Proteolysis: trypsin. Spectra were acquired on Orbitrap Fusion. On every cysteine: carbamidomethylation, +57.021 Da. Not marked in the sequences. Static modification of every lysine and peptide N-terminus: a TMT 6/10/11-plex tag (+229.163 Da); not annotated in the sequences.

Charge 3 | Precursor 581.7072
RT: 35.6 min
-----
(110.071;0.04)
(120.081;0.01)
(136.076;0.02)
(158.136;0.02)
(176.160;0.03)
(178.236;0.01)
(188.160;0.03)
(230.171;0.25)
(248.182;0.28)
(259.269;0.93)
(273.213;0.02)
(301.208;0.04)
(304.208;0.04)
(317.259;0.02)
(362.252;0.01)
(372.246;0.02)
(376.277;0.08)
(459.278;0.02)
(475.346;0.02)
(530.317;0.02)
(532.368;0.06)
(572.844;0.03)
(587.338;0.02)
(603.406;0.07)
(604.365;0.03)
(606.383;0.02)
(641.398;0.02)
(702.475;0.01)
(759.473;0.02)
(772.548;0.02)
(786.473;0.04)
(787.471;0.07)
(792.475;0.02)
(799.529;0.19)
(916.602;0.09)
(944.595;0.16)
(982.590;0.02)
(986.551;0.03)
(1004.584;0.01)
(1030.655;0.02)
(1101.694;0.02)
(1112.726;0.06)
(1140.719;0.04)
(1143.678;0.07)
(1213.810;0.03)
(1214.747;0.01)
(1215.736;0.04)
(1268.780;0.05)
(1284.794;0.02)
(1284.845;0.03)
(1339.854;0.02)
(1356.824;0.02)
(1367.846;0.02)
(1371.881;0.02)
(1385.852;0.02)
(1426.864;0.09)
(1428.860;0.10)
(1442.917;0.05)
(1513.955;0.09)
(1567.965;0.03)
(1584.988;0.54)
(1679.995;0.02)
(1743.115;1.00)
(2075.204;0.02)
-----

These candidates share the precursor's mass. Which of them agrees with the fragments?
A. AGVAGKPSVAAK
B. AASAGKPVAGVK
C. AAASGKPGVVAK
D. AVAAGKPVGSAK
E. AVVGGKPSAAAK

B, that is, AASAGKPVAGVK.

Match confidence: 99%
Matched peaks: 230.171 [whole tag], 273.213 [a1], 301.208 [b1], 372.246 [b2], 376.277 [y1], 459.278 [b3], 475.346 [y2], 530.317 [b4], 532.368 [y3], 587.338 [b5], 603.406 [y4], 606.383 [b9 2+], 702.475 [y5], 799.529 [y6], 916.602 [a6], 944.595 [b6], 1112.726 [a8], 1140.719 [b8], 1213.810 [y8], 1268.780 [b10], 1284.845 [y9], 1339.854 [a11], 1367.846 [b11], 1371.881 [y10], 1442.917 [y11], 1743.115 [precursor]